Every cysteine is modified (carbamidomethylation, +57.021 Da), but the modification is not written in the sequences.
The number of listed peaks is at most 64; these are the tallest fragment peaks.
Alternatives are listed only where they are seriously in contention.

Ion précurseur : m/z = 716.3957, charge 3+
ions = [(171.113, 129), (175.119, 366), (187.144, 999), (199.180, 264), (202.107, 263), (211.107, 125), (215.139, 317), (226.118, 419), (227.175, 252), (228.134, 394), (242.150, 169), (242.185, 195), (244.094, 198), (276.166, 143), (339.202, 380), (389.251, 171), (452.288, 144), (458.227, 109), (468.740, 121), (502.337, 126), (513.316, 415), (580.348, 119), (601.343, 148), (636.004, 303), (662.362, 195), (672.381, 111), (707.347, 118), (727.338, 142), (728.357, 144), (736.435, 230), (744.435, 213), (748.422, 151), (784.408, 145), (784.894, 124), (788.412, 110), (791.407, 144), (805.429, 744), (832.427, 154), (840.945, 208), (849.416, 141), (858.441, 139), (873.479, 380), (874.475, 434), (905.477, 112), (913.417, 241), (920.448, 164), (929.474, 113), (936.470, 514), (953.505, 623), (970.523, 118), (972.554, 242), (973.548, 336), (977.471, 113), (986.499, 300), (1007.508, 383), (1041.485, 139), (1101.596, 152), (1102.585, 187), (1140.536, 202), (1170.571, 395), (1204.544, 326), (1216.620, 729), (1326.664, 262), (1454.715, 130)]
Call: LKPQLLQGVYAMGFNRPSK (near certain)
Formula: C98H159N27O25S | Matched intensity: 32% | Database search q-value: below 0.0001 | Stretches of unproven order: L1-K2, P3-Q4, G8-V9, G13-F14, N15-K19
Ion assignments: 601.34 y5+ | 805.43 y7+ | 936.47 y8+ | 468.74 y8++ | 1007.51 y9+ | 1170.57 y10+ | 1326.66 y12+ | 1454.72 y13+ | 784.41 y14++ | 840.95 y15++ | 953.51 y17++ | 636.00 y17+++ | 242.19 b2+ | 788.41 y7-NH3+ | 832.43 y15-NH3++ | 339.20 internal-PQL | 452.29 internal-PQLL | 580.35 internal-PQLLQ

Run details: This sample is of Mus musculus origin. Sample details: strain: C57BL/6; material: jejunum enterocytes. Proteins were digested with trypsin. The fragments were produced by HCD.